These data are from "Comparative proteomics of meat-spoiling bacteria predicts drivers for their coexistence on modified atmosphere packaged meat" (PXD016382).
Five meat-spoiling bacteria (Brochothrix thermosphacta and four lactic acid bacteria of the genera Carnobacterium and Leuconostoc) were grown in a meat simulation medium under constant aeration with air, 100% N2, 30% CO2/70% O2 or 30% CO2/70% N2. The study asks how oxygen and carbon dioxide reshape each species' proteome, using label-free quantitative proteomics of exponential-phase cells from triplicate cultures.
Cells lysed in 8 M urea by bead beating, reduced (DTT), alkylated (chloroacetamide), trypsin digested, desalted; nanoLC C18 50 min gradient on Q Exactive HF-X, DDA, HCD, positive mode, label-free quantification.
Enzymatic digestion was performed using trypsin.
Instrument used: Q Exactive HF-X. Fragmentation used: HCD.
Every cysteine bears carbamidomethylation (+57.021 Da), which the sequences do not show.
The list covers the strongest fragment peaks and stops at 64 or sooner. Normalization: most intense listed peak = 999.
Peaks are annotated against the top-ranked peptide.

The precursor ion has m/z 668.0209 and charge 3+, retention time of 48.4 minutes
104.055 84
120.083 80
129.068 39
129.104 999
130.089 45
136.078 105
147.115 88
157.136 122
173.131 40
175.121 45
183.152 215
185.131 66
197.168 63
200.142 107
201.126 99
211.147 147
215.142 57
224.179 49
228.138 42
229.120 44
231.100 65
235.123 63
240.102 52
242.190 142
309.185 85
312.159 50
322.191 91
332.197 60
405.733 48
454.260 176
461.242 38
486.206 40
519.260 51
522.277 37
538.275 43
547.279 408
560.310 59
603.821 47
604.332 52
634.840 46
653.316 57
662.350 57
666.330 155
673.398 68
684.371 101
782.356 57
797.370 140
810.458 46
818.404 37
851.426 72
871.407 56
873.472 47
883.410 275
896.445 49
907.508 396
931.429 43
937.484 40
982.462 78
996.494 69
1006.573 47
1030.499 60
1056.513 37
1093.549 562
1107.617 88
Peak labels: 129.104 y(1)-H2O; 907.508 y(8); 454.260 y(8)++; 136.078 imm(Y); 147.115 y(1); 104.055 imm(M); 982.462 b(8); 851.426 b(7); 673.398 y(6); 332.197 y(3); 560.310 y(5); 662.350 parent-NH3+++; 405.733 y(7)++; 810.458 y(7); 130.089 y(1)-NH3; 937.484 y(16)++; 461.242 y(4)
Assignment: KTEIYSEMLPHLVEGQK (0.90)
PTMs: none | Theoretical neutral mass: 2001.0241 Da | Precursor mass error: +8.4 ppm | Backbone bonds with an ion: 10 of 16
Likely also present: KLPITEMAEFR [z=2] - 175.121 y(1); 242.190 b(2); 322.191 y(2); 522.277 y(4); 653.316 y(5); 782.356 y(6); 883.410 y(7); 996.494 y(8); 1093.549 y(9)